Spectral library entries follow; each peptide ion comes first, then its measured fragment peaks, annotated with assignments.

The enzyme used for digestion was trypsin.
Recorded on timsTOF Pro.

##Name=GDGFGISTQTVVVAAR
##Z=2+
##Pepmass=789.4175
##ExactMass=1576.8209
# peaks
256.144 = 15%
291.114 = 16%
298.136 = 13%
387.148 = 11%
390.672 = 13%
400.178 = 13%
408.225 = 16%
413.244 = 13% <y8-H2O^2>
416.258 = 14% <y4>
417.209 = 13%
420.214 = 12%
434.167 = 12% <b5>
442.089 = 11%
443.218 = 23%
446.172 = 16%
454.229 = 14%
463.237 = 13%
488.259 = 12%
493.171 = 13%
511.260 = 11%
515.330 = 21% <y5>
522.197 = 19%
529.238 = 21% <b6-H2O>
530.766 = 14%
536.290 = 13%
542.322 = 19%
547.252 = 15% <b6>
585.677 = 12%
588.287 = 12%
594.328 = 11%
610.268 = 11%
616.272 = 12% <b7-H2O>
621.304 = 16%
623.819 = 13%
628.381 = 12%
631.262 = 13%
633.308 = 14%
638.309 = 12%
643.768 = 11%
651.028 = 20%
660.333 = 12%
663.250 = 13%
683.342 = 17%
689.275 = 16%
693.362 = 11%
695.324 = 13%
695.746 = 15%
698.815 = 14%
703.285 = 18%
708.813 = 12%
715.434 = 41% <y7>
720.758 = 11%
727.676 = 11%
734.389 = 12%
737.380 = 11%
754.339 = 24%
759.842 = 19%
764.320 = 15%
769.134 = 19%
780.367 = 12%
780.904 = 70% <p-NH3^2>
781.381 = 14%
784.359 = 12%
795.708 = 18%
799.385 = 15%
819.023 = 15%
819.387 = 24%
843.496 = 43% <y8>
844.890 = 17%
845.508 = 30%
845.840 = 15%
858.414 = 13%
862.067 = 14%
863.400 = 16% <b9>
874.417 = 17%
875.151 = 14%
877.400 = 27%
879.746 = 15%
883.436 = 33%
898.401 = 13%
911.729 = 12%
914.438 = 11%
918.317 = 12%
930.708 = 13%
936.077 = 11%
940.131 = 12%
944.552 = 16% <y9>
950.481 = 21%
952.397 = 16%
954.467 = 13%
957.959 = 11%
965.390 = 15%
973.066 = 12%
1031.592 = 100% <y10>
1186.692 = 12%
1201.696 = 19% <y12>
1202.688 = 27%
1267.586 = 11%
1474.721 = 33%
1576.704 = 52%
//
P(correct): 99%

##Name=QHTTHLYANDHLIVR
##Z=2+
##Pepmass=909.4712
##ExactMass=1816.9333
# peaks
367.170 = 1% <b3>
424.199 = 1%
500.357 = 1% <y4>
501.348 = 1%
559.264 = 1%
589.250 = 3%
605.270 = 2% <b5>
637.413 = 5% <y5>
656.328 = 1%
690.368 = 2% <a6>
702.335 = 1%
718.359 = 2% <b6>
719.361 = 2%
752.441 = 1% <y6>
768.402 = 2% <y13-NH3^2>
777.904 = 2%
805.912 = 1%
819.378 = 1%
846.447 = 1%
865.399 = 1%
867.507 = 2%
878.452 = 2%
881.424 = 1% <b7>
887.458 = 1%
891.964 = 6%
900.458 = 31% <p-H2O^2>
901.921 = 1%
911.392 = 6%
937.519 = 2% <y8>
1101.585 = 1%
1350.726 = 1% <y11>
1553.818 = 1%
1799.908 = 68%
1817.937 = 100% <p>
2727.740 = 6%
//
P(correct): 99%

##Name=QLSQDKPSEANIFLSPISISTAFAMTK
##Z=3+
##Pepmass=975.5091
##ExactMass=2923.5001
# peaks
318.180 = 2%
366.199 = 2%
379.195 = 2% <y3>
385.167 = 2%
385.207 = 3% <int SPIS>
450.238 = 3% <y4>
461.201 = 2%
481.230 = 2%
488.286 = 3% <int NIFL>
524.755 = 3%
529.269 = 4%
535.763 = 2%
560.580 = 2%
568.761 = 4%
572.811 = 2%
577.779 = 2%
581.780 = 2%
582.758 = 2%
590.880 = 3%
591.272 = 11% <b11-NH3^2>
597.296 = 4% <y5>
612.287 = 2%
617.294 = 2%
624.835 = 3% <y12-H2O^2>
638.817 = 5%
642.331 = 10%
643.297 = 3%
647.320 = 3% <b12-H2O^2>
647.817 = 15% <b12-NH3^2>
656.859 = 2%
668.343 = 7% <y6>
670.378 = 2%
677.356 = 24% <y13^2>
691.330 = 4%
700.339 = 3%
716.364 = 7%
721.724 = 2%
722.393 = 2%
730.384 = 4%
732.365 = 2%
732.892 = 3%
751.364 = 2%
758.357 = 5%
764.376 = 2%
766.410 = 2%
779.894 = 2%
781.434 = 2%
781.912 = 2%
788.406 = 3%
799.896 = 2%
812.901 = 4%
829.924 = 8% <b15^2>
830.930 = 10%
832.787 = 2%
856.419 = 20% <y8>
878.445 = 4% <b16^2>
887.466 = 3%
945.155 = 2%
948.485 = 2%
957.413 = 5%
965.288 = 2%
966.444 = 3%
970.501 = 9%
971.132 = 2%
1013.488 = 4% <b9>
1026.558 = 3%
1056.528 = 9% <y10>
1062.215 = 2%
1084.525 = 6% <b10>
1121.106 = 2%
1122.882 = 2%
1157.034 = 2%
1169.619 = 2% <y11>
1181.533 = 2%
1181.539 = 20% <b11-NH3>
1198.556 = 10%
1198.567 = 52% <b11>
1266.673 = 100% <y12>
1266.729 = 2%
1277.607 = 13%
1311.649 = 61% <b12>
1345.631 = 6%
1353.700 = 17% <y13>
1399.708 = 7%
1423.705 = 9%
1440.691 = 17% <b13-H2O>
1458.718 = 48% <b13>
1466.780 = 3% <y14>
1466.870 = 4%
1536.760 = 15%
1543.818 = 11%
1545.754 = 6%
1554.777 = 9% <b14-NH3>
1571.798 = 39% <b14>
1613.838 = 5% <y15>
1640.825 = 28% <b15-H2O>
1868.981 = 8% <b17>
2683.369 = 7% <y25>
2906.480 = 21%
2924.477 = 11%
//
P(correct): 99%

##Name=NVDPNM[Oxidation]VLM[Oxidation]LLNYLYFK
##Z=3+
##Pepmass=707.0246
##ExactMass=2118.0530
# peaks
262.084 = 7%
276.170 = 9% <y2-H2O>
293.092 = 8%
294.177 = 9% <y2>
322.591 = 9%
326.878 = 10%
327.128 = 7% <int DPN>
329.145 = 7% <b3>
342.107 = 12%
344.639 = 10%
353.158 = 7%
356.038 = 8%
359.136 = 13% <int PNM[Oxidation]>
374.210 = 8% <int LM[Oxidation]L>
382.164 = 7%
388.180 = 9%
391.200 = 14%
393.673 = 9%
433.120 = 8%
455.539 = 10%
457.241 = 34% <y3>
458.205 = 25% <int PNM[Oxidation]V>
461.180 = 9%
462.233 = 10%
463.189 = 8%
470.202 = 7%
474.169 = 20%
476.204 = 9%
476.284 = 10%
497.509 = 7%
512.244 = 7% <a5>
514.300 = 8%
516.164 = 10%
523.734 = 9%
540.234 = 32% <b5>
545.241 = 8%
546.786 = 9%
550.194 = 16%
554.265 = 12%
570.328 = 28% <y4>
573.235 = 20%
587.578 = 9%
588.702 = 11%
592.614 = 13%
600.273 = 9%
611.207 = 11%
618.367 = 7%
621.272 = 7%
623.137 = 7%
643.373 = 7%
644.912 = 8%
647.802 = 8%
655.797 = 10%
656.002 = 10%
659.310 = 12%
668.818 = 7%
670.814 = 10%
681.328 = 9%
686.318 = 17%
687.270 = 33% <b6>
691.416 = 9%
694.549 = 10%
698.694 = 8%
699.836 = 10%
710.834 = 10%
719.304 = 17%
719.326 = 14%
722.378 = 29%
733.385 = 14% <y5>
733.406 = 10%
772.897 = 15%
775.383 = 13%
785.799 = 13%
786.342 = 61% <b7>
790.415 = 8% <y12^2>
833.349 = 7%
834.011 = 7%
847.430 = 100% <y6>
870.868 = 7%
881.467 = 12%
887.379 = 10%
887.453 = 7% <y14-NH3^2>
896.486 = 8%
899.417 = 27% <b8>
904.474 = 8%
928.496 = 7%
943.423 = 8%
954.458 = 8%
956.559 = 8%
960.514 = 21% <y7>
968.183 = 7%
974.972 = 7%
1027.511 = 7%
1029.438 = 9% <b9-NH3>
1062.548 = 7%
1073.596 = 19% <y8>
1155.633 = 20%
1333.710 = 10% <y10>
1343.704 = 10%
1388.443 = 16%
//
P(correct): 99%